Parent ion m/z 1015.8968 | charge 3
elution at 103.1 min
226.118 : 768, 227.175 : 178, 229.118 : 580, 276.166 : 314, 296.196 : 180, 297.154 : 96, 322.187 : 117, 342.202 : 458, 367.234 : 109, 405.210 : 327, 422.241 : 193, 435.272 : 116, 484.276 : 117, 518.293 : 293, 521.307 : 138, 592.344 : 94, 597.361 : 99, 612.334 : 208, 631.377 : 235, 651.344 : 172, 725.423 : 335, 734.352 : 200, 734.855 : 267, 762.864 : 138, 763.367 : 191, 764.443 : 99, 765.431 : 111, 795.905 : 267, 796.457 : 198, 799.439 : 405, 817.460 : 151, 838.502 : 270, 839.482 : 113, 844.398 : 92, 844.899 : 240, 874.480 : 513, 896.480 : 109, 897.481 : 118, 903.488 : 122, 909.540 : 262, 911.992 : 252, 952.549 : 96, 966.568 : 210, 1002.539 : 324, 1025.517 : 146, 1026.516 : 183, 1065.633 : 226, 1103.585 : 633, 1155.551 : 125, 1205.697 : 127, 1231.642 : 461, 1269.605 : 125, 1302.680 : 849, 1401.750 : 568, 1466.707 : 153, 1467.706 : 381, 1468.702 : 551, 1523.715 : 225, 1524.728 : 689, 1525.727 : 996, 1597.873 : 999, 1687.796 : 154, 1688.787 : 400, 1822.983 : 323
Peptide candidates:
1. LILQDAALAGVSAPQPVVAQTQGWLLETR, probability 0.99
PTMs: none
Calculated mass: 3044.6659 Da
Intensity explained: 55%
From protein: Putative peptidyl-prolyl cis-trans isomerase (Pden_2133, A1B3Y1)
Taxon: Paracoccus denitrificans
Precursor neutral mass: 3044.669 Da
Stretches of unproven order: L3-A7, S12-A13, P14-Q15, P16-V17, T28-R29
Matched peaks: 1597.87 = y14, 1302.68 = y11, 226.12 = internal PQ, 1103.59 = y9, 1401.75 = y12, 874.48 = y7, 1231.64 = y10, 799.44 = y14++, 725.42 = b7, 405.21 = y3, 1002.54 = y8, 1822.98 = y16, 276.17 = y2, 518.29 = y4, 838.50 = b8, 909.54 = b9, 911.99 = y16++, 631.38 = y5, 1065.63 = b11, 966.57 = b10, 422.24 = internal PQPV, 296.20 = internal PVV, 227.18 = b2, 817.46 = y6, 521.31 = internal PQPVV, 1205.70 = b13-H2O, 903.49 = y16-NH3++, 367.23 = internal PVVA, 297.15 = internal APQ, 592.34 = internal PQPVVA

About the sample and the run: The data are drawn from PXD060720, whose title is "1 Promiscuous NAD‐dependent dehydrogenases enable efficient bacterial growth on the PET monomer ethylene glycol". The sample comes from Paracoccus denitrificans SD1. Experimental condition: material: cells. Proteolytic enzyme: trypsin. Peptides were fragmented with HCD and the spectra were recorded on Orbitrap Exploris 480.